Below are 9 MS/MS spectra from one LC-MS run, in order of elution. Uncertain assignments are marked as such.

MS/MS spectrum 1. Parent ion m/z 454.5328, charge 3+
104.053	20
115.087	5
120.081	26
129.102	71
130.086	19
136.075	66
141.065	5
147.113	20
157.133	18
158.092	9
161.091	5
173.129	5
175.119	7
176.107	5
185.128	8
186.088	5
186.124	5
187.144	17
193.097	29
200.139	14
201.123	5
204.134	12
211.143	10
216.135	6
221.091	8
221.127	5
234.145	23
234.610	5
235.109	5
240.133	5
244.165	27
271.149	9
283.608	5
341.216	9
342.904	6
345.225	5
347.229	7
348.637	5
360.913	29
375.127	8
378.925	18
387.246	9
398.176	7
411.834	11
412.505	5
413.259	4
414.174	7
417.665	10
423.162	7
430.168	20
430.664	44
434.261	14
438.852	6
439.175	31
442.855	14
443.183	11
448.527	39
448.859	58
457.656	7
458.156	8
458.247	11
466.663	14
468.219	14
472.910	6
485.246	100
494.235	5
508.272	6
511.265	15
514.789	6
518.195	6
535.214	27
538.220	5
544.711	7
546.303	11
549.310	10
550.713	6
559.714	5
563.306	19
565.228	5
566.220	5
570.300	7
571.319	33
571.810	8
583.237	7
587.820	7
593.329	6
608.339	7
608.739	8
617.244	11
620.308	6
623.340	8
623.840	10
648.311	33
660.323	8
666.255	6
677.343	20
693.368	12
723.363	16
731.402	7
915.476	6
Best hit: NRVDYMDVSPK + a calcium ion in place of two protons (+37.947 Da) (site open)
Estimated probability: 90%
Matched peaks: [(147.113, "y1"), (244.165, "y2"), (583.237, "y5"), (439.175, "y7^2+"), (271.149, "b2"), (485.246, "b4"), (648.311, "b5"), (466.663, "b7^2+"), (559.714, "b9^2+"), (129.102, "y1-H2O"), (130.086, "y1-NH3"), (565.228, "y5-H2O"), (283.608, "y5-NH3^2+"), (348.637, "y6-H2O^2+"), (430.168, "y7-H2O^2+"), (430.664, "y7-NH3^2+"), (468.219, "b4-NH3"), (234.610, "b4-NH3^2+"), (457.656, "b7-H2O^2+"), (458.156, "b7-NH3^2+"), (550.713, "b9-H2O^2+"), (448.527, "precursor-H2O^3+"), (448.859, "precursor-NH3^3+"), (104.053, "immonium M"), (136.075, "immonium Y")]

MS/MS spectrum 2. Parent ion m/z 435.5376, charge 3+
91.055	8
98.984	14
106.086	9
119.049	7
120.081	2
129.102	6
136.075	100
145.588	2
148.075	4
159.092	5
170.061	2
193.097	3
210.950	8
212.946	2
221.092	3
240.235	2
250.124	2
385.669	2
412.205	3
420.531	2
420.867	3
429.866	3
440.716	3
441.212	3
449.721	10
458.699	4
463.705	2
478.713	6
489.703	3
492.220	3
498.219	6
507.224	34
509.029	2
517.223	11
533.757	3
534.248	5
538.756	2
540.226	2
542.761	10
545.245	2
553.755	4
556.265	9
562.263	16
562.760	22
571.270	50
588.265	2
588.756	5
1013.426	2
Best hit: none found

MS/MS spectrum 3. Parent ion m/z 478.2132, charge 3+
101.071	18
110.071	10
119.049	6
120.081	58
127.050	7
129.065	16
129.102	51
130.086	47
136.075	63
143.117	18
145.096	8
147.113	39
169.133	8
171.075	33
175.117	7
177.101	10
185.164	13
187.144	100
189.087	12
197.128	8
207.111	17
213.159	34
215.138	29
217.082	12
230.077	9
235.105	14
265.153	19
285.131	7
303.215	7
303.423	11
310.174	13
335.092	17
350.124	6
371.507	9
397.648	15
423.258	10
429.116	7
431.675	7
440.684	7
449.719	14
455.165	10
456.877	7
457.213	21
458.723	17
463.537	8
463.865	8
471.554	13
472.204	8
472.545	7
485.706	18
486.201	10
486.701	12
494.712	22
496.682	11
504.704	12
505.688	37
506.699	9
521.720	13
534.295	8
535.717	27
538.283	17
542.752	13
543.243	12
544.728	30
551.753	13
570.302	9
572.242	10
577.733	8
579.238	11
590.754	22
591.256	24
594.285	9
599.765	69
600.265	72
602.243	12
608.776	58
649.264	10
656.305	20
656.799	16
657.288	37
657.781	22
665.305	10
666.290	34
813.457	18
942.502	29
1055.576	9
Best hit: TDNADNLLDLYK with a calcium ion in place of two protons (+37.947 Da) (unlocalised)
Estimated probability: 90%
Matched peaks: [(147.113, "y1"), (310.174, "y2"), (423.258, "y3"), (538.283, "y4"), (551.753, "y9^2+"), (608.776, "y10^2+"), (666.290, "y11^2+"), (217.082, "b2"), (129.102, "y1-H2O"), (130.086, "y1-NH3"), (542.752, "y9-H2O^2+"), (543.243, "y9-NH3^2+"), (599.765, "y10-H2O^2+"), (600.265, "y10-NH3^2+"), (657.288, "y11-H2O^2+"), (657.781, "y11-NH3^2+"), (189.087, "a2"), (472.204, "precursor-H2O^3+"), (136.075, "immonium Y")]

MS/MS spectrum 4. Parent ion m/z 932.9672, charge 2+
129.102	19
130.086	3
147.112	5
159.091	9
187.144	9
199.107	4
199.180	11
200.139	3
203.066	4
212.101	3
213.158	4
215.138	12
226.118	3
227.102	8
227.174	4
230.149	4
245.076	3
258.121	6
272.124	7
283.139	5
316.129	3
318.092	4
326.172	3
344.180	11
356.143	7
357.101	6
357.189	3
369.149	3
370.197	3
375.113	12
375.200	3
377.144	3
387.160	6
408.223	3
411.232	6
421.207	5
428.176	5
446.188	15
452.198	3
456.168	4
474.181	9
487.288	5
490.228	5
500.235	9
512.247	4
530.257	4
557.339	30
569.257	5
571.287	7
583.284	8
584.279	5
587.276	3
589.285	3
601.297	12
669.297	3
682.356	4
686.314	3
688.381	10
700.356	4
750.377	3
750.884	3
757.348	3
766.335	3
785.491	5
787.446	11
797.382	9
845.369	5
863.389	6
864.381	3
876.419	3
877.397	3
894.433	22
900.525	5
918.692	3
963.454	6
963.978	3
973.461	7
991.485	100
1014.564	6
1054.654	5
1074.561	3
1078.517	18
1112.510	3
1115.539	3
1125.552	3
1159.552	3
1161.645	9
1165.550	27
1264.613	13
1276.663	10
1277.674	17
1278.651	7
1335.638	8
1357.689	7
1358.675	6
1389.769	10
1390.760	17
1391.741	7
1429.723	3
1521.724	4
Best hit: SDDGVLDFNIVMPNAKK picked at isotope +2
Estimated probability: 90%
PTMs: none; Molecular formula: C81H131N21O27S; Theoretical neutral mass: 1861.9244 Da; Bond coverage: 12 of 16; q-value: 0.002
Matched peaks: [(147.112, "y1"), (557.339, "y5"), (688.381, "y6"), (787.446, "y7"), (900.525, "y8"), (1014.564, "y9"), (1161.645, "y10"), (1276.663, "y11"), (1389.769, "y12"), (203.066, "b2"), (318.092, "b3"), (375.113, "b4"), (474.181, "b5"), (129.102, "y1-H2O"), (130.086, "y1-NH3"), (357.101, "b4-H2O"), (456.168, "b5-H2O"), (569.257, "b6-H2O"), (446.188, "a5"), (1277.674, "y11 isotope")]
Probably mixed in: TLEWAVSSPPPEYNFK [z=2] - b2 215.138, b3 344.180, y3 408.223, b4 530.257, y4 571.287, b5 601.297, y6 797.382, y7 894.433, y8 991.485, y9 1078.517, y10 1165.550, y11 1264.613, y13 1521.724

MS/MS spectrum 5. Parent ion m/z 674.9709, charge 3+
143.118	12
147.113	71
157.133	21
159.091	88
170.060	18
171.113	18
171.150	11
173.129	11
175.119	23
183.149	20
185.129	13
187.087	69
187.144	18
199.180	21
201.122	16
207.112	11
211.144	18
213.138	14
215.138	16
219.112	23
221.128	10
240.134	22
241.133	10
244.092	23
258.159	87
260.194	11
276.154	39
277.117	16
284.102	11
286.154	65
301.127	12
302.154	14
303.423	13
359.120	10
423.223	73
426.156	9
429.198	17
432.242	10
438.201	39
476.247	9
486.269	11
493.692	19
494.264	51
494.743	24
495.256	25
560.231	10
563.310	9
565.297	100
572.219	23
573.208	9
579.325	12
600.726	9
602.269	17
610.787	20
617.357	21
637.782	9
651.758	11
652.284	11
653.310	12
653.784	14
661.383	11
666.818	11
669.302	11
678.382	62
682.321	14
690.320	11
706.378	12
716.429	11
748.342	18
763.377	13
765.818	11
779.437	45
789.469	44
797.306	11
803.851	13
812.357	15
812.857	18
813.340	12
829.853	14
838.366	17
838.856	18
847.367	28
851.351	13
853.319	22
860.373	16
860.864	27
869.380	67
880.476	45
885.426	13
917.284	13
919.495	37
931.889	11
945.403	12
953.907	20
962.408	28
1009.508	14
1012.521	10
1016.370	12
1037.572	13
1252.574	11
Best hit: VWNEDQGYETTLAAFEK with a sodium ion in place of a proton (+21.982 Da); the site is not settled
Estimated probability: 90%
Matched peaks: [(147.113, "y1"), (276.154, "y2"), (423.223, "y3"), (494.264, "y4"), (565.297, "y5"), (678.382, "y6"), (779.437, "y7"), (880.476, "y8"), (1009.508, "y9"), (812.357, "y14^2+"), (869.380, "y15^2+"), (962.408, "y16^2+"), (286.154, "b2"), (476.247, "y4-H2O"), (803.851, "y14-NH3^2+"), (860.373, "y15-H2O^2+"), (860.864, "y15-NH3^2+"), (953.907, "y16-NH3^2+"), (258.159, "a2"), (669.302, "precursor-NH3^3+"), (157.133, "internal LA-CO"), (185.129, "internal LA"), (187.144, "internal TL-CO"), (215.138, "internal TL"), (219.112, "internal AF"), (244.092, "internal DQ"), (277.117, "internal FE"), (301.127, "internal WN"), (159.091, "immonium W"), (812.857, "y14^2+ isotope")]

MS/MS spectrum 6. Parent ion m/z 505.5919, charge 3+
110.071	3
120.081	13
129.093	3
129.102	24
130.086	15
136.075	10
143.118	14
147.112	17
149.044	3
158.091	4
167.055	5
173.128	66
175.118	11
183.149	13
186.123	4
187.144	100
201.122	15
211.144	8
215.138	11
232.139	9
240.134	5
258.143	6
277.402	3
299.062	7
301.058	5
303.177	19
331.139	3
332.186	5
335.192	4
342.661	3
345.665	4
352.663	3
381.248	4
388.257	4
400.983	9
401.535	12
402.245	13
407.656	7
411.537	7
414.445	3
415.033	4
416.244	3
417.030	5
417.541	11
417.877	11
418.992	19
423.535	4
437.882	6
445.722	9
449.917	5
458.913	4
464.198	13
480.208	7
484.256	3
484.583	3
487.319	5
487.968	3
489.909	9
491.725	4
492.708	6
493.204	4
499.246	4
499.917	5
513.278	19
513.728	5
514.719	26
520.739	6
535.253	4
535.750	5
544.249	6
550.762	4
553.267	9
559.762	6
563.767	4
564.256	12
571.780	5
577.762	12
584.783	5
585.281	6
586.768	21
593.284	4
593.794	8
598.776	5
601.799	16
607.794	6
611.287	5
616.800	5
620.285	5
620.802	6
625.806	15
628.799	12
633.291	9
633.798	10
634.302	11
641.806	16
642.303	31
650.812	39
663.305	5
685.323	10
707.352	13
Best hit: TLNVGAAFTDVLQK, carrying a potassium ion in place of a proton (+37.956 Da) at an undetermined site
Estimated probability: 35%
Matched peaks: [(147.112, "y1"), (388.257, "y3"), (487.319, "y4"), (593.794, "y11^2+"), (650.812, "y12^2+"), (707.352, "y13^2+"), (215.138, "b2"), (129.102, "y1-H2O"), (130.086, "y1-NH3"), (258.143, "y2-NH3"), (535.253, "y10-H2O^2+"), (535.750, "y10-NH3^2+"), (584.783, "y11-H2O^2+"), (585.281, "y11-NH3^2+"), (641.806, "y12-H2O^2+"), (642.303, "y12-NH3^2+"), (187.144, "a2"), (499.917, "precursor-NH3^3+"), (120.081, "immonium F")]

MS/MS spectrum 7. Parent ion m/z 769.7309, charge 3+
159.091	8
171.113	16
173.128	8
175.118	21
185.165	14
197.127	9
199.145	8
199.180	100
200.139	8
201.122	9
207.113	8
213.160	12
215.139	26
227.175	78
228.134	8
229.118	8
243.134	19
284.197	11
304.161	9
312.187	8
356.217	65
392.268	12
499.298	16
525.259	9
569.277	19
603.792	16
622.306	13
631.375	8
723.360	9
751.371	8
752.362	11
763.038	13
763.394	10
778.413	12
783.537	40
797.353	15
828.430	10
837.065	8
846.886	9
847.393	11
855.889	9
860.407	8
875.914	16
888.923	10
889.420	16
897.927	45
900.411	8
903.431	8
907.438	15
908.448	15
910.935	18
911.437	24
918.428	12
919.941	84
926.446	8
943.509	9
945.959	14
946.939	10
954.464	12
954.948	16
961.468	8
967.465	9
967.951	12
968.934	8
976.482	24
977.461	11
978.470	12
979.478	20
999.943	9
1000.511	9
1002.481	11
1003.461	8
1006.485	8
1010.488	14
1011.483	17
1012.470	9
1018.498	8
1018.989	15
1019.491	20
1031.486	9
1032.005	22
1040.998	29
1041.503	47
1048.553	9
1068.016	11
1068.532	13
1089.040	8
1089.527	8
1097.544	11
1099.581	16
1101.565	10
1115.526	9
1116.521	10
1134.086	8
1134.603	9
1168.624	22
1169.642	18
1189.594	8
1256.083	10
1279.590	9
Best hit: unknown

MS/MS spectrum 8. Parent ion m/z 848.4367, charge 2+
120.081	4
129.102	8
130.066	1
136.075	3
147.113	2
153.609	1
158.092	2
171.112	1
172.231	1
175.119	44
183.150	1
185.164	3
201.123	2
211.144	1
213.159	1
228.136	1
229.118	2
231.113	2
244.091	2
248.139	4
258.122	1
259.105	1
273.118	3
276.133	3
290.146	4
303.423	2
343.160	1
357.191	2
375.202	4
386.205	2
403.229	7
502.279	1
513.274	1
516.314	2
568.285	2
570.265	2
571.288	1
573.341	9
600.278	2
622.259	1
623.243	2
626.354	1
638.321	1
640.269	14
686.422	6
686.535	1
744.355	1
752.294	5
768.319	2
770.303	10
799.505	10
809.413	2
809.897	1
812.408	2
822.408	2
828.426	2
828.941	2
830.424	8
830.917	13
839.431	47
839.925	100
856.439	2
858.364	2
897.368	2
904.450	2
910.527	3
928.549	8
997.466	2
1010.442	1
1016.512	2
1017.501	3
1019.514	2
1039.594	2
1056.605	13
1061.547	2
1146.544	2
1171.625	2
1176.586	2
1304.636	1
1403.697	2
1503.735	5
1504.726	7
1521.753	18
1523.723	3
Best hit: QFVQDQELLGILDR with a sodium ion in place of a proton (+21.982 Da) (unlocalised)
Estimated probability: 90%
Matched peaks: [(175.119, "y1"), (290.146, "y2"), (403.229, "y3"), (516.314, "y4"), (573.341, "y5"), (686.422, "y6"), (799.505, "y7"), (928.549, "y8"), (1056.605, "y9"), (276.133, "b2"), (375.202, "b3"), (640.269, "b5"), (768.319, "b6"), (897.368, "b7"), (1521.753, "b13"), (158.092, "y1-NH3"), (273.118, "y2-NH3"), (386.205, "y3-NH3"), (910.527, "y8-H2O"), (1176.586, "y10-NH3"), (1304.636, "y11-NH3"), (1403.697, "y12-NH3"), (258.122, "b2-H2O"), (259.105, "b2-NH3"), (357.191, "b3-H2O"), (622.259, "b5-H2O"), (623.243, "b5-NH3"), (1503.735, "b13-H2O"), (1504.726, "b13-NH3"), (248.139, "a2"), (839.431, "precursor-H2O^2+"), (839.925, "precursor-NH3^2+"), (171.112, "internal LG"), (201.123, "internal LD-CO"), (228.136, "internal VQ"), (229.118, "internal LD"), (120.081, "immonium F")]

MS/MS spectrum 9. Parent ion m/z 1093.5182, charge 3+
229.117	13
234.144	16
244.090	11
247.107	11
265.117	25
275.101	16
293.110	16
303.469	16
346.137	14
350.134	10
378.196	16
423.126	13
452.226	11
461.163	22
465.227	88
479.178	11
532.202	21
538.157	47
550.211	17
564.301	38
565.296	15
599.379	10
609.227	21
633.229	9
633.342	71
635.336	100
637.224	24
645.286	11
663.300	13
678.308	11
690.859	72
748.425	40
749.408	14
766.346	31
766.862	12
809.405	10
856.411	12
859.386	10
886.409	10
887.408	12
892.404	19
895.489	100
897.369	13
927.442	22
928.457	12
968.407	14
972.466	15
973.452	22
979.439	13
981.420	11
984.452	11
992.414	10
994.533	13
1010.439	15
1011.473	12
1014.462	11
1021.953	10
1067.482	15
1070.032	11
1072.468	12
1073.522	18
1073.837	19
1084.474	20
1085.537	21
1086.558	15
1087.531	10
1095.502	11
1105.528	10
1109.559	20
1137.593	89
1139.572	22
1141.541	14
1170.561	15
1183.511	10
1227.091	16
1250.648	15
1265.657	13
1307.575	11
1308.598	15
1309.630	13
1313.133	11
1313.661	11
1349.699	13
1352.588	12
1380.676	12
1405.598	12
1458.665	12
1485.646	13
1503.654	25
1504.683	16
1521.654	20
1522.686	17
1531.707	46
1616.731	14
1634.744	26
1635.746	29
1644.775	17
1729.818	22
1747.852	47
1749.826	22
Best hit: EYADALYDSLGHSVLIC[Trioxidation]DRDVFIAVSGSSK
Estimated probability: 70%
Matched peaks: [(234.144, "y2"), (378.196, "y4"), (465.227, "y5"), (564.301, "y6"), (635.336, "y7"), (748.425, "y8"), (895.489, "y9"), (633.342, "y12^2+"), (690.859, "y13^2+"), (1531.707, "y14"), (766.346, "y14^2+"), (1644.775, "y15"), (1227.091, "y23^2+"), (972.466, "y27^3+"), (293.110, "b2"), (479.178, "b4"), (550.211, "b5"), (663.300, "b6"), (1634.744, "b15"), (1747.852, "b16"), (275.101, "b2-H2O"), (346.137, "b3-H2O"), (461.163, "b4-H2O"), (532.202, "b5-H2O"), (645.286, "b6-H2O"), (1503.654, "b14-H2O"), (1616.731, "b15-H2O"), (1729.818, "b16-H2O"), (1183.511, "b21-H2O^2+"), (265.117, "a2"), (1087.531, "precursor-H2O^3+"), (350.134, "internal YAD"), (423.126, "internal C[Trioxidation]DR"), (538.157, "internal C[Trioxidation]DRD"), (1635.746, "b15 isotope")]

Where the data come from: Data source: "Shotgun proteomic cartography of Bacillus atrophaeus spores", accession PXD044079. Sample species: Bacillus atrophaeus ATCC 9372. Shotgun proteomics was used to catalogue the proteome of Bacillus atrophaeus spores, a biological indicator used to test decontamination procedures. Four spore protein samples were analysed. Spore proteins briefly migrated on SDS-PAGE, excised as a single band, trypsin digested, and analysed by LC-MS/MS on a Q Exactive HF. Recorded for this sample: strain: ATCC 9372; material: spores; extract: SDS-PAGE single band, trypsin digest. Protease for the digest: trypsin. Instrument of acquisition: Q Exactive HF.